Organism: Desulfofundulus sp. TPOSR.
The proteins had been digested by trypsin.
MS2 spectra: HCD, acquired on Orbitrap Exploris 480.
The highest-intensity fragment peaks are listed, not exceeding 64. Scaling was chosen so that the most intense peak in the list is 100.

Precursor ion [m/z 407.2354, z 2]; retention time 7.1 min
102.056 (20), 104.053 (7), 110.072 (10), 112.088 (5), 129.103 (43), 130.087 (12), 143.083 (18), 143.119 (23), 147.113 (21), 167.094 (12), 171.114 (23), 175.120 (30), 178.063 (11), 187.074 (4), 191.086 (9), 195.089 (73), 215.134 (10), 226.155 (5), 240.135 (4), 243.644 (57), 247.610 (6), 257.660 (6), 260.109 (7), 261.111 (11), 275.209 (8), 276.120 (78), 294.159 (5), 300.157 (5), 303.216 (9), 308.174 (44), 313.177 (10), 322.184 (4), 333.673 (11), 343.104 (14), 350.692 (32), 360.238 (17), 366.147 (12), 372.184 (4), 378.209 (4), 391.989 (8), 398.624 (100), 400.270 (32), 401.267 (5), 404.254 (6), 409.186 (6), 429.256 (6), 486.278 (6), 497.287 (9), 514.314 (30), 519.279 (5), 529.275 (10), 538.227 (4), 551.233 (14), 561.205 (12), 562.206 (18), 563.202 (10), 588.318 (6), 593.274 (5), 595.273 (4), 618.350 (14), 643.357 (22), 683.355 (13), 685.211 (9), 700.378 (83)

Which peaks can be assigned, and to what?
102.056,imm E
112.088,imm R-NH3
143.119,a2
171.114,b2
175.120,y1
257.660,y4²⁺
300.157,b3
303.216,y2
313.177,y5-H2O²⁺
322.184,y5²⁺
350.692,y6²⁺
400.270,y3
497.287,y4-NH3
514.314,y4
643.357,y5
683.355,y6-NH3
700.378,y6

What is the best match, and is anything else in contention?
1. LGENPKR (confident, 99%)

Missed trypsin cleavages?
No cut occurred after K6, so the count is 1.